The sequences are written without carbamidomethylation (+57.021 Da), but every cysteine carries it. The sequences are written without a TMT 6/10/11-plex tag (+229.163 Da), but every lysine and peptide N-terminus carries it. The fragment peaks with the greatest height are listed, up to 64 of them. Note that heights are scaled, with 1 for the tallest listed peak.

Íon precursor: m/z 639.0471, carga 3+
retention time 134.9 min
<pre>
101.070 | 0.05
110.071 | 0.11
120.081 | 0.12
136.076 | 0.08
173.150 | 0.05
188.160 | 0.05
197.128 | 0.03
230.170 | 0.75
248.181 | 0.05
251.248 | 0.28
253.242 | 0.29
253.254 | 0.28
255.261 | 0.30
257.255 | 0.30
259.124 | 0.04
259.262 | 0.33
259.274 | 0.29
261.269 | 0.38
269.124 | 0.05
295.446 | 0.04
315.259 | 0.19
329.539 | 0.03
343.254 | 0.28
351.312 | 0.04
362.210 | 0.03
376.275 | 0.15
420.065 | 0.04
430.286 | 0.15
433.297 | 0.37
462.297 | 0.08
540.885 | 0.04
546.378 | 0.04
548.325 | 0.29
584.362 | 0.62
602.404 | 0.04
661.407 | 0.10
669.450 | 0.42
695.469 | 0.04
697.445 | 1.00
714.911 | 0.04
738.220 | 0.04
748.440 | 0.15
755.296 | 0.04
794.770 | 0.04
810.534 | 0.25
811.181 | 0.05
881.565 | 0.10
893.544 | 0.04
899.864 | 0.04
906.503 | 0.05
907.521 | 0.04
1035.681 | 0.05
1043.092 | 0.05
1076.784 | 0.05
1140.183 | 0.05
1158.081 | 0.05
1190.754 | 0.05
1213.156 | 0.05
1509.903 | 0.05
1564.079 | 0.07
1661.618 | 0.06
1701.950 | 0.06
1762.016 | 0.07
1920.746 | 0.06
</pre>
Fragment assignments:
- 101.070: imm Q
- 230.170: whole tag
- 315.259: a1+
- 343.254: b1+
- 376.275: y1+
- 430.286: b2+
- 433.297: y2+
- 548.325: y3+
- 584.362: b4+
- 661.407: y4+
- 669.450: a5+
- 697.445: b5+
- 748.440: y5+
- 810.534: b6+
- 881.565: b7+
- 906.503: y7+
Putative peptide: ISPGIIAQSASLDGK (99%)
Elemental formula: C79[13C]8H149N19[15N]2O26
Monoisotopic mass: 1914.1192 Da
Bond coverage: 12 of 14
Protein's organism: Mytilus galloprovincialis
Neutral mass: 1914.119 Da
Residues whose order the peaks leave open: P3-G4, S9-A10

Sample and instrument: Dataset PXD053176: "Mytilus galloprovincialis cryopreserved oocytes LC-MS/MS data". The sample was taken from Mytilus galloprovincialis. Recorded for this sample: material: oocytes; multiplexed conditions: seawater control, DMSO 1.5 M, ethylene glycol 1.5 M, each cryoprotectant with flash freezing or monitored slow freezing; fraction: 6. The proteins underwent trypsin digestion. Tandem mass spectra were obtained on LTQ Orbitrap Elite.